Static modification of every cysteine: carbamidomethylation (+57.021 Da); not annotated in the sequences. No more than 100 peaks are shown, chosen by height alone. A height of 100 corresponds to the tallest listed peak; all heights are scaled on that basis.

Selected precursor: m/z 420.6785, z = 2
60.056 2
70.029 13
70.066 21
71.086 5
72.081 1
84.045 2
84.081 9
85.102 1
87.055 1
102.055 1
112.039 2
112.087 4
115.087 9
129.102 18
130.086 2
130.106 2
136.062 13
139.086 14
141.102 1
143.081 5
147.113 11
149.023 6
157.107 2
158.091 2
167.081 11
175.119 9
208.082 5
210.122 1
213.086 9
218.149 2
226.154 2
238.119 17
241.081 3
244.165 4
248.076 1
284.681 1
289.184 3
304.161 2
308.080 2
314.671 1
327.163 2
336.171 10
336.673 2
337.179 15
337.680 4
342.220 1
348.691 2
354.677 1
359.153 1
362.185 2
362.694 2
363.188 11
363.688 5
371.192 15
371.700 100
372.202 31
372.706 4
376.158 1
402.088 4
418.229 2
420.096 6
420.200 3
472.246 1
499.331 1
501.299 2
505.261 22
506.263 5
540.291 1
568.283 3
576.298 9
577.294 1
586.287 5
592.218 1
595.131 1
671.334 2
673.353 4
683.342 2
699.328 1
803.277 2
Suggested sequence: S[Phospho]PASEAAK
Reliability: high, 99%
Could also be: -
Modified residues: phosphorylation on S1
Calculated mass: 839.3426 Da
Precursor error: -0.2 ppm
Share of listed intensity explained: 32%
Bond coverage: 7 of 7
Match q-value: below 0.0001
Observed mass: 839.342 Da
Residues the ladder does not order: none
Annotated peaks: y5 (505.261) | imm P (70.066) | y1-18 (129.102) | b3-98 (238.119) | y7^2 (337.179) | y1 (147.113) | b2-98 (167.081) | y6 (576.298) | imm K-17 (84.081) | y5 iso1 (506.263) | y7 (673.353) | y7^2 iso1 (337.680) | y3 (289.184) | y1-17 (130.086) | imm E-18 (84.045) | y4 (418.229) | y1-18 iso1 (130.106) | y2 (218.149) | internal ASEA (359.153) | imm E (102.055)

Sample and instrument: Organisms in this study: Macaca mulatta and Rattus norvegicus. Sample conditions: material: dorsolateral prefrontal cortex; time: 25.3 years of age; age group: aged; extract: heat-stable fraction, TiO2 phosphopeptide enrichment. For digestion, trypsin was used. Mass spectrometer: Q Exactive.